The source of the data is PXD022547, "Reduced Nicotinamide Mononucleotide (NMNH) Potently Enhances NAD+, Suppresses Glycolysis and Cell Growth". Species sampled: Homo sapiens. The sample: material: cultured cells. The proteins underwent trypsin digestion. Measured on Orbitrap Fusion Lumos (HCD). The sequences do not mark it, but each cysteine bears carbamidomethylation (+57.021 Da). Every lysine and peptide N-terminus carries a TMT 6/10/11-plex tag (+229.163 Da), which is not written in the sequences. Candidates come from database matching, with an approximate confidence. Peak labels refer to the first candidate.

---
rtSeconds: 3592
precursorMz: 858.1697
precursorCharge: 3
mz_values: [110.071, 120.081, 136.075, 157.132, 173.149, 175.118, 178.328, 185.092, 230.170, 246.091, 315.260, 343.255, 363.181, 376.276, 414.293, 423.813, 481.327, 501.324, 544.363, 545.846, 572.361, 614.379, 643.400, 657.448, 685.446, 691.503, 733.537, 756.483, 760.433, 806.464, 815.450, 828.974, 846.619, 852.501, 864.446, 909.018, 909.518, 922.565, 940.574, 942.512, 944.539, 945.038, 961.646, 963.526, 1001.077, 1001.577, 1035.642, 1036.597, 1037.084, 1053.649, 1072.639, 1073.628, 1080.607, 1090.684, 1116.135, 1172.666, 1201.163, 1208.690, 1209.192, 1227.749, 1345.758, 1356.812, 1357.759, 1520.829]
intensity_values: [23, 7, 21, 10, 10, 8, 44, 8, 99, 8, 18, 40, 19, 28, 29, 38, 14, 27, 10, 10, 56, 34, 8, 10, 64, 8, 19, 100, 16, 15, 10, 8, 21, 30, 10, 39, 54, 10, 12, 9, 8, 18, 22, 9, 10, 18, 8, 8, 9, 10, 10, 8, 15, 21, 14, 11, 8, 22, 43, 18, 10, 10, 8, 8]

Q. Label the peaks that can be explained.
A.
ion	m/z
immonium H	110.07
immonium Y	136.08
int. PS	185.09
cleaved tag	230.17
a1	315.26
b1	343.26
y1	376.28
b2	414.29
y3²⁺	423.81
y4²⁺	481.33
b3	501.32
a4	544.36
y5²⁺	545.85
b4	572.36
y6²⁺	614.38
a5	657.45
b5	685.45
y2	733.54
b6	756.48
y8²⁺	760.43
y3	846.62
precursor-NH3³⁺	852.50
y11²⁺	909.02
y11²⁺+i	909.52
b8-H2O	922.57
b8	940.57
y12²⁺	944.54
y4	961.65
y13²⁺	1001.08
y13²⁺+i	1001.58
b9-H2O	1035.64
y14²⁺	1036.60
b9	1053.65
y5	1090.68
y6	1227.75
b11	1345.76

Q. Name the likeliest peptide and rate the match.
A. LASALAPSIYEHEDIKK - high